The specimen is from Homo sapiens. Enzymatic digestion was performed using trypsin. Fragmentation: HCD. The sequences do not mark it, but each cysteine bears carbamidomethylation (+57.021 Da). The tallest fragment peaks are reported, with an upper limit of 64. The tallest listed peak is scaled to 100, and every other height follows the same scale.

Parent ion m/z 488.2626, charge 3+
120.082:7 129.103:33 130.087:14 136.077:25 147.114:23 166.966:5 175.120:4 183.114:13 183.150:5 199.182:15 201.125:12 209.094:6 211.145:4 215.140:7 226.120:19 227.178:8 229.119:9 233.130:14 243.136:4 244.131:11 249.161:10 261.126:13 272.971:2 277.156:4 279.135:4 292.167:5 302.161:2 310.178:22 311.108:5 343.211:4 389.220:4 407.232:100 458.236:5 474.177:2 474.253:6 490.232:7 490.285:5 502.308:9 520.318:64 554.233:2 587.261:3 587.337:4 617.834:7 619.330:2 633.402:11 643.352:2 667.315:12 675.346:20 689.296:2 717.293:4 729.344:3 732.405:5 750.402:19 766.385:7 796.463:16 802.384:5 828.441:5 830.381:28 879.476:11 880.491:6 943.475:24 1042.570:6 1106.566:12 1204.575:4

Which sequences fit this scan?
1. LDKYM(+15.99)YILPYK, 0.99

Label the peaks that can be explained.
129.103 y1-H2O; 130.087 y1-NH3; 136.077 imm. Y; 147.114 y1; 183.150 internal LP-CO; 199.182 internal IL-CO; 201.125 a2; 211.145 internal LP; 227.178 internal IL; 229.119 b2; 233.130 internal PY-CO; 244.131 internal DK; 249.161 internal YI-CO; 261.126 internal PY; 277.156 internal YI; 292.167 y2-H2O; 310.178 y2; 311.108 internal YM(+15.99); 389.220 y3-H2O; 407.232 y3; 502.308 y4-H2O; 520.318 y4; 554.233 internal DKYM(+15.99); 587.261 internal YM(+15.99)YI; 617.834 y9^2+; 633.402 y5; 643.352 y10-CH4SO^2+; 667.315 b5; 675.346 y10^2+; 766.385 b6-CH4SO; 796.463 y6; 802.384 a6; 830.381 b6; 1042.570 y8-CH4SO; 1106.566 y8